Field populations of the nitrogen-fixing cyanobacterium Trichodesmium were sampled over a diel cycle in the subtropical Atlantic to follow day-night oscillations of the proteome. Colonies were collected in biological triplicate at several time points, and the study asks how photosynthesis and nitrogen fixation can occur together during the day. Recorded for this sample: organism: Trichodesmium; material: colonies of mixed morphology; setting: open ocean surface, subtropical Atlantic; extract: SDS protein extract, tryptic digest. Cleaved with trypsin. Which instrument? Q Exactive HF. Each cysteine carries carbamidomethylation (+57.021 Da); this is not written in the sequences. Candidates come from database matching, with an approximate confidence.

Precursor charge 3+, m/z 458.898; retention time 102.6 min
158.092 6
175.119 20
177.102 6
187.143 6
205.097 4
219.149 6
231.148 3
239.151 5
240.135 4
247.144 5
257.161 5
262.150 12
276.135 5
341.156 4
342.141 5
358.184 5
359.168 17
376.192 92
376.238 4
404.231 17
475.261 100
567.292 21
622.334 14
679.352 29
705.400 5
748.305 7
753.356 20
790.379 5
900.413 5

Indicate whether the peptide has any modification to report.
No, none to report.

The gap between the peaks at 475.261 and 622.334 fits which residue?
The peaks are 147.073 apart, matching phenylalanine (F) with residue mass 147.068.

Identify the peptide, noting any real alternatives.
KQFYEGFVNSR
P(correct): 99%

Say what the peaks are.
175.119 [y1 +R] | 262.150 [y2 +S] | 376.192 [y3 +N] | 475.261 [y4 +V] | 622.334 [y5 +F] | 679.352 [y6 +G] | 257.161 [b2 +KQ] | 404.231 [b3 +F] | 567.292 [b4 +Y] | 753.356 [b6 +EG] | 158.092 [y1-NH3] | 358.184 [y3-H2O] | 359.168 [y3-NH3] | 790.379 [y7-H2O] | 239.151 [b2-H2O] | 240.135 [b2-NH3] | 376.238 [a3] | 177.102 [int(GF-CO)] | 205.097 [int(GF)] | 219.149 [int(FV-CO)] | 247.144 [int(FV)] | 276.135 [int(QF)]

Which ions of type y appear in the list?
y1, y2, y3, y4, y5 and y6.

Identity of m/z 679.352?
The m/z 679.352 peak is y6, meaning the last 6 residues (GFVNSR), charge 1+.